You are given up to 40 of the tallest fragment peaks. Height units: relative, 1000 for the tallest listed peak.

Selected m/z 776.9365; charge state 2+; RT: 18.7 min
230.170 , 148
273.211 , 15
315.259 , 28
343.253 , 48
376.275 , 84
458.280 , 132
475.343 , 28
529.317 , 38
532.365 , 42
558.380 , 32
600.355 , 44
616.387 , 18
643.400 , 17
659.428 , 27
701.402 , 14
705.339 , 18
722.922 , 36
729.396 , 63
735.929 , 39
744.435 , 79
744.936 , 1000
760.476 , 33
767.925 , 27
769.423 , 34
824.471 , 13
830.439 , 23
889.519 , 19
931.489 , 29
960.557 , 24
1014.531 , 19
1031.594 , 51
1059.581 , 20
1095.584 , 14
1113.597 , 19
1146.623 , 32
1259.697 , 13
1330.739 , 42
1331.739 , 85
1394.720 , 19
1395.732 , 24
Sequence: [+229.1629]-LDAAETTM[+15.9949]VK[+229.1629] [0.99]
Modified residues: a TMT 6/10/11-plex tag on the N-terminus, oxidation on M8 and a TMT 6/10/11-plex tag on K10 | Chemical formula: C61[13C]8H119N13[15N]2O22S | Mass error: +0.0 ppm | Backbone bonds with an ion: 9 of 9 | Source protein: SUMO-activating enzyme subunit 1 (CCDC9, A0A8V0Y3F7) | Location: 203-212 | Protein's organism: Gallus gallus | Stretches of unproven order: none
Annotated peaks:
  744.936 precursor-CH4SO++
  230.170 whole tag
  458.280 b2+
  376.275 y1+
  729.396 b5+
  1031.594 y8-CH4SO+
  343.253 b1+
  600.355 b4+
  529.317 b3+
  760.476 y5-CH4SO+
  1146.623 y9-CH4SO+
  558.380 y3-CH4SO+
  931.489 b7+
  475.343 y2+
  315.259 a1+
  767.925 precursor-H2O++
  659.428 y4-CH4SO+
  960.557 y7-CH4SO+
  830.439 b6+
  1014.531 b8-CH4SO+
  889.519 y6-CH4SO+
  1113.597 b9-CH4SO+
  701.402 a5+
  1095.584 y8+
  824.471 y5+

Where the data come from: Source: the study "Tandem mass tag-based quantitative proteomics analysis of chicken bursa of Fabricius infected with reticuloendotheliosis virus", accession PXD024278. Sample source (organism): Gallus gallus. Recorded for this sample: strain: specific-pathogen-free chicken; material: bursa of Fabricius; fraction: 8. The proteins underwent trypsin digestion. How were the spectra acquired? On Q Exactive Plus, using HCD.